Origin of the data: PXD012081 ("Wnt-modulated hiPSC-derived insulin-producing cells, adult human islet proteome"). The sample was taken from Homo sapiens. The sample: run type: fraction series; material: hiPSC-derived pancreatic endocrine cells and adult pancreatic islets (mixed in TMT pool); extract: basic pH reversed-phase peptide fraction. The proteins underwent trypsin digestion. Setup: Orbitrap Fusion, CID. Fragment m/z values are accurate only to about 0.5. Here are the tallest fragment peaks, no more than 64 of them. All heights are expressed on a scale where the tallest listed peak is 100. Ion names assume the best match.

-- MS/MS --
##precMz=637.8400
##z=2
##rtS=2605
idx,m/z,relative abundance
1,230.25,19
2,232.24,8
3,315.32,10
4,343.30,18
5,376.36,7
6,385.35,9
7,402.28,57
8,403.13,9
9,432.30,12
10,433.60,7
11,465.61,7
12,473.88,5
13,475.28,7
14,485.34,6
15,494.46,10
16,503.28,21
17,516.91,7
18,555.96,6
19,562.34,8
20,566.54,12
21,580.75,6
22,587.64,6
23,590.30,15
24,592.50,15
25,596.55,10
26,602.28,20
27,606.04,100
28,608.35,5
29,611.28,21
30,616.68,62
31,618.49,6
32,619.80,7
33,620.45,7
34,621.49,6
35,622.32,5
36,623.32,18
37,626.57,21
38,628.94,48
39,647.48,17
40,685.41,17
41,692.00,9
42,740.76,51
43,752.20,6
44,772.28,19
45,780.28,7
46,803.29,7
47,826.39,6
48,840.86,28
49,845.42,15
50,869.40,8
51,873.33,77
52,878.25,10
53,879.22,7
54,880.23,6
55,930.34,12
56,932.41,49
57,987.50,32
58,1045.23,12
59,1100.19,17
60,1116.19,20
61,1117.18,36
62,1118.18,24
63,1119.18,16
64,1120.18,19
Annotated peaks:
402.28,y4
685.41,y7 +GPE
772.28,y8 +S
932.41,y9 +C(cam)
343.30,b1 +(tmt)-L
503.28,b2 +C(cam)
590.30,b3 +S
647.48,b4 +G
873.33,b6 +PE
930.34,b7 +G
987.50,b8 +G
611.28,y6-NH3
485.34,b2-H2O
315.32,a1
475.28,a2
562.34,a3
845.42,a6
628.94,p-H2O²⁺
403.13,y4 M+1
ID: (tmt)-LC(cam)SGPEGGLR
Match probability: 0.99
Formula: C50[13C]4H92N15[15N]O17S
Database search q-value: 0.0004
Source protein: Zinc finger ZZ-type and EF-hand domain-containing protein 1 (ZZEF1, O43149)
Protein's organism: Homo sapiens